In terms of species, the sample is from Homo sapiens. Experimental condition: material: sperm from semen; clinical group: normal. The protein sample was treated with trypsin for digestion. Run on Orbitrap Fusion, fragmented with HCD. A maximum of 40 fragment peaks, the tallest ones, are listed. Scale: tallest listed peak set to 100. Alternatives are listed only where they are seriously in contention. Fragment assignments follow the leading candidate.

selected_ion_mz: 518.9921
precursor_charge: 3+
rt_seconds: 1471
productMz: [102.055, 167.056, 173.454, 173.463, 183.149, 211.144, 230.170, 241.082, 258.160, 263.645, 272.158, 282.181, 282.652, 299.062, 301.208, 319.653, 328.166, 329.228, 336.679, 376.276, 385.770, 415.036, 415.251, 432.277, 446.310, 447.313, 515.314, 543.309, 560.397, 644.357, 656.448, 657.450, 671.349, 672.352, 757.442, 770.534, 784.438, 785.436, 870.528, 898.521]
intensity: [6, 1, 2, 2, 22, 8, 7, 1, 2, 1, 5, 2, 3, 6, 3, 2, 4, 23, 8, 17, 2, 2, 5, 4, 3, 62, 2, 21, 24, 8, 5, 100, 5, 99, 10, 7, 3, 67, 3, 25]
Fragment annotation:
376.276: y1 +K[TMT6plex]
447.313: y2 +A
560.397: y3 +I
657.450: y4 +P
329.228: y4(2+)
770.534: y5 +L
385.770: y5(2+)
301.208: b1 +[TMT6plex]-A
415.251: b2 +N
543.309: b3 +Q
672.352: b4 +E
785.436: b5 +I
898.521: b6 +L
515.314: a3
644.357: a4
757.442: a5
870.528: a6
183.149: internal-LP-28
211.144: internal-LP
282.181: internal-PIA
102.055: immonium E
230.170: cleaved tag
Match: [TMT6plex]-ANQEILPIAK[TMT6plex] (prob. 0.99)
Formula: C65[13C]8H125N15[15N]2O19
Precursor mass error: -0.1 ppm
Share of listed intensity explained: 90%
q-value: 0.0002
Source protein: Sodium/potassium-transporting ATPase subunit alpha-4 (ATP1A4, Q13733)
Position in protein: 443-452
Species: Homo sapiens
Precursor neutral mass: 1553.954 Da